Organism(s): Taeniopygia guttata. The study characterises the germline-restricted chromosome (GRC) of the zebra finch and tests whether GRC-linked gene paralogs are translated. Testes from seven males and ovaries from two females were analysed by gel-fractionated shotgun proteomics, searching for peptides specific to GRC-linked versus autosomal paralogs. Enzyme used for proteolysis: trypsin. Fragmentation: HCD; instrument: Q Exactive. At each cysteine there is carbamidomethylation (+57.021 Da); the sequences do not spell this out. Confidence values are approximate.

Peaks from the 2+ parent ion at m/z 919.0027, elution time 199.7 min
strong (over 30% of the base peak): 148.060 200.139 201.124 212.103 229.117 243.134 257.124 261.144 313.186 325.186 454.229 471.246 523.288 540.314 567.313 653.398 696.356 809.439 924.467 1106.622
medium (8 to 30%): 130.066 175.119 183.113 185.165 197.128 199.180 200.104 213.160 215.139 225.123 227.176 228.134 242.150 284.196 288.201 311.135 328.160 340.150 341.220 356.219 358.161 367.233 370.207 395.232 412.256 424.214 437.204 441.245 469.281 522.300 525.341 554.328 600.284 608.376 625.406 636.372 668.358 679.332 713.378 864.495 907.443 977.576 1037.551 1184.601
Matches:
1) VLQQALPNLELELDLE: very strong
PTMs: none
Formula: C82H137N19O28
Monoisotopic mass: 1835.9880 Da
Error: +1.5 ppm
Backbone bonds with an ion: 10 of 15
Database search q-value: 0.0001
Precursor neutral mass: 1835.991 Da
Residues whose order the peaks leave open: V1-L2, P7-N8, L11-D14
Fragment matches: {"y(1)": 148.060, "y(2)": 261.144, "y(10)": 1184.601, "b(2)": 213.160, "b(3)": 341.220, "b(4)": 469.281, "b(5)": 540.314, "b(6)": 653.398, "b(8)": 864.495, "b(9)": 977.576, "b(10)": 1106.622, "y(2)-H2O": 243.134, "y(3)-H2O": 358.161, "y(4)-H2O": 471.246, "y(5)-H2O": 600.284, "y(6)-H2O": 713.378, "b(5)-H2O": 522.300, "b(5)-NH3": 523.288, "b(6)-NH3": 636.372, "a(2)": 185.165, "a(6)": 625.406, "QAL internal": 313.186, "LPN internal": 325.186, "QQA internal": 328.160, "LEL internal": 356.219, "LQQ internal": 370.207, "LQQA internal": 441.245, "PNLE internal": 454.229, "PNLEL internal": 567.313, "PNLELE internal": 696.356}